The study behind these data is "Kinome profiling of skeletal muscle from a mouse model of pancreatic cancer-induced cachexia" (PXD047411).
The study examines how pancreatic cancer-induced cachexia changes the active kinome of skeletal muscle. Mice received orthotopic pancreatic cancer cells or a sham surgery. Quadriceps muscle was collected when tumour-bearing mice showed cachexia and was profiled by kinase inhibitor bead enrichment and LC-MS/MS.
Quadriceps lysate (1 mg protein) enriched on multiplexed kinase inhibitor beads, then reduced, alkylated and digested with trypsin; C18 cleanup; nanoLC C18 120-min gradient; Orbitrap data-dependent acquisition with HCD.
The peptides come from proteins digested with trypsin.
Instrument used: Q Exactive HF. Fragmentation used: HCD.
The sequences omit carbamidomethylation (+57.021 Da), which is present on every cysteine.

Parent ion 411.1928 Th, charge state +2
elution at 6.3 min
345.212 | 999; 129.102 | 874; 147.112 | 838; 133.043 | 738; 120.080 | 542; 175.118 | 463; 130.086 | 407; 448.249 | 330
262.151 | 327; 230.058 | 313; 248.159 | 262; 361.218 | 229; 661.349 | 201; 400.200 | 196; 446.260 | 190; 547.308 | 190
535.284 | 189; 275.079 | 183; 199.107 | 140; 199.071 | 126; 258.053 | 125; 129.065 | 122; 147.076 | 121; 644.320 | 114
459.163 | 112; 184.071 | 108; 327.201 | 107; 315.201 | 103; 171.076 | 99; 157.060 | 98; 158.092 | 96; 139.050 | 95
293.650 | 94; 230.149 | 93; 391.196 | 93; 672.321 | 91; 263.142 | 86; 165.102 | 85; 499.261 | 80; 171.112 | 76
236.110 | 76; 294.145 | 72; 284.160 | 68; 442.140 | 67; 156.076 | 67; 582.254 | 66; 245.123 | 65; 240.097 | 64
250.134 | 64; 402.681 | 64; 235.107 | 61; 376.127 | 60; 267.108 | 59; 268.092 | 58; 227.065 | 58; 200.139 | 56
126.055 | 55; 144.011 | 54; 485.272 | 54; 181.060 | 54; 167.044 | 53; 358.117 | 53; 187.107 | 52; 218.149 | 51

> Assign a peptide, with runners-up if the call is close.
CNTTPTK (secure, 99%)

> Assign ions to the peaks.
- 129.102: y1-H2O
- 130.086: y1-NH3
- 133.043: a1
- 147.112: y1
- 171.112: internal TP-CO
- 199.107: internal TP
- 230.149: y2-H2O
- 248.159: y2
- 258.053: b2-NH3
- 275.079: b2
- 327.201: y3-H2O
- 345.212: y3
- 358.117: b3-H2O
- 376.127: b3
- 402.681: precursor-NH3^2
- 446.260: y4
- 459.163: b4-H2O
- 547.308: y5
- 644.320: y6-NH3
- 661.349: y6

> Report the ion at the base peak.
m/z 345.212: y3, the last 3 residues (PTK), charge 1+.